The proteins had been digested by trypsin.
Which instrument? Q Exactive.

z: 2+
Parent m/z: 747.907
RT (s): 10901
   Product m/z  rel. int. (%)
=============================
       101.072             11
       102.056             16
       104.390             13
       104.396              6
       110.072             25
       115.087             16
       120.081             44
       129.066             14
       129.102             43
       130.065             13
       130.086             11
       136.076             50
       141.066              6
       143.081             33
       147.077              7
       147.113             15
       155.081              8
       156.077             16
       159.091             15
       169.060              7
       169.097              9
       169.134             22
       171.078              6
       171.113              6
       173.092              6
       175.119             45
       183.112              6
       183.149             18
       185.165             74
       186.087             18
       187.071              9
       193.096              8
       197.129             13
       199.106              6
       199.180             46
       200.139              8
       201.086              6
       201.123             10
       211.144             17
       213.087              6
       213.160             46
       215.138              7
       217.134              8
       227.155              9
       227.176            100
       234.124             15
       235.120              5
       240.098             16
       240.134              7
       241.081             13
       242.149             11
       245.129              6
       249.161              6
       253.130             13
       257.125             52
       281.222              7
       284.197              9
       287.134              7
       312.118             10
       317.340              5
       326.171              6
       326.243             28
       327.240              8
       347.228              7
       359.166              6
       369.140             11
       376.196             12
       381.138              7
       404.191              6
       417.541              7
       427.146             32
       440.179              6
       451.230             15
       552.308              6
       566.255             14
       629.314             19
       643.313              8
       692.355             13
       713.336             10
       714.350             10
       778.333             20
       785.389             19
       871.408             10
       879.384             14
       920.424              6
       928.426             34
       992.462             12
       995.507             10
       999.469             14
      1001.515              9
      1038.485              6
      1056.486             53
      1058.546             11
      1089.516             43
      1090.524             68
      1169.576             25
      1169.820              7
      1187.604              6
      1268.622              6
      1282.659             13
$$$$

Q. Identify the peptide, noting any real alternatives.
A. ILVLGAGGTGGYFGGR (very high)

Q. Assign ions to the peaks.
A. 175.119: y1; 713.336: y7; 871.408: y9; 928.426: y10; 999.469: y11; 1056.486: y12; 1169.576: y13; 227.176: b2; 326.243: b3; 1038.485: y12-H2O; 199.180: a2; 186.087: internal-GAG; 242.149: internal-LGA; 287.134: internal-AGGT; 120.081: imm F; 136.076: imm Y
Further peaks fit a co-eluting peptide: AANFPLTPDDFER (2+), giving 143.081: b2; 257.125: b3; 404.191: b4; 451.230: y3; 566.255: y4; 778.333: y6; 879.384: y7; 992.462: y8; 1089.516: y9